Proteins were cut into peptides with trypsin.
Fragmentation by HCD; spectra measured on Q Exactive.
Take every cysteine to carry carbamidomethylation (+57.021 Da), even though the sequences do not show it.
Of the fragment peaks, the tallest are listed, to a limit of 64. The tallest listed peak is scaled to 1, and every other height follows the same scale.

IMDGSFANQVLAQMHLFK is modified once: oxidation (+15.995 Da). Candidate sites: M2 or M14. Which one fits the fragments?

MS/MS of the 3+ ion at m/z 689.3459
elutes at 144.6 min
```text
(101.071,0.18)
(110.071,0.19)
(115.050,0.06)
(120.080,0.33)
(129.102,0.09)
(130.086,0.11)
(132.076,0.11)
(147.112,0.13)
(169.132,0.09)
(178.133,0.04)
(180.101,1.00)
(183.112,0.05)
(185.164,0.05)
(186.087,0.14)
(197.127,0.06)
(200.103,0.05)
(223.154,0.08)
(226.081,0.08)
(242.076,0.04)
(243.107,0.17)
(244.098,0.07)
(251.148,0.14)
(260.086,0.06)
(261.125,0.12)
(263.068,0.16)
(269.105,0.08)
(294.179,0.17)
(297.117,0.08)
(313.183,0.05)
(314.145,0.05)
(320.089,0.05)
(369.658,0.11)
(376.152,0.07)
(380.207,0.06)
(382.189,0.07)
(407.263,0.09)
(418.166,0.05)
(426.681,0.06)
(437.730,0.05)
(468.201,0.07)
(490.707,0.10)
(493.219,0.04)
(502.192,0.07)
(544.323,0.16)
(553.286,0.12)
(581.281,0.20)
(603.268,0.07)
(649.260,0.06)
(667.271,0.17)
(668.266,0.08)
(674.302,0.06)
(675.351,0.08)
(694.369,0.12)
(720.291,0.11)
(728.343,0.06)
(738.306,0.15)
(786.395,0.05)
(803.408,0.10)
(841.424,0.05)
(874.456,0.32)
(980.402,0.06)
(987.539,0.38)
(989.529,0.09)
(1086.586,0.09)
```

The peptide is IM[Oxidation]DGSFANQVLAQMHLFK, with the modification on M2. A fit to b6 at 667.271, y7 at 874.456 and y8 at 987.539 is obtained with M2 and not with M14.

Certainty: secure
Fragment assignments: 101.071 (Q immonium); 110.071 (H immonium); 120.080 (F immonium); 129.102 (y1-H2O); 130.086 (y1-NH3); 147.112 (y1); 197.127 (b2-CH4SO); 242.076 (int DGS-H2O); 260.086 (int DGS); 261.125 (b2); 294.179 (y2); 313.183 (int LAQ); 314.145 (int ANQ); 320.089 (int M[Oxidation]DG); 376.152 (b3); 382.189 (int MHL); 407.263 (y3); 437.730 (y7++); 468.201 (int AQMH); 502.192 (b5-H2O); 544.323 (y4); 649.260 (b6-H2O); 667.271 (b6); 720.291 (b7-H2O); 738.306 (b7); 786.395 (y6-NH3); 874.456 (y7); 980.402 (b9); 987.539 (y8)